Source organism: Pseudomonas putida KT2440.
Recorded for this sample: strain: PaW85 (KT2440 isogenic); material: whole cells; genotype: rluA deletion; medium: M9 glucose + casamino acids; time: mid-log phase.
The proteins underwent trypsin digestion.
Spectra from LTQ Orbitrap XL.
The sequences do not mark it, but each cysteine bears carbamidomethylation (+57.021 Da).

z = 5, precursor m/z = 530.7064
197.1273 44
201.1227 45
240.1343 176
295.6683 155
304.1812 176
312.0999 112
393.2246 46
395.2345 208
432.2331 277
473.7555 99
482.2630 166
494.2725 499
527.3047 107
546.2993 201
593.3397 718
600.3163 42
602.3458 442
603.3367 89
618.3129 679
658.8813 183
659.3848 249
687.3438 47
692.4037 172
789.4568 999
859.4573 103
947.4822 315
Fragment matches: y3 at 393.2246 | y4 at 494.2725 | y5 at 593.3397 | y6 at 692.4037 | y7 at 789.4568 | y7(2+) at 395.2345 | y11(2+) at 602.3458 | y12(2+) at 658.8813 | b5(2+) at 304.1812 | b9(2+) at 482.2630 | b11(2+) at 603.3367 | b5-NH3(2+) at 295.6683 | b9-NH3(2+) at 473.7555 | precursor-NH3(5+) at 527.3047 | int PV at 197.1273 | int VT at 201.1227 | y12(2+) M+1 at 659.3848
Call: KVIEHAVADLEKITGQKPVVTFAR, 90%
Calculated monoisotopic mass: 2648.5014 Da
Intensity explained: 69%
Precursor neutral mass: 2648.496 Da
Stretches of unproven order: K1-H5, A6-D9, L10-E11, T14-K17, F22-R24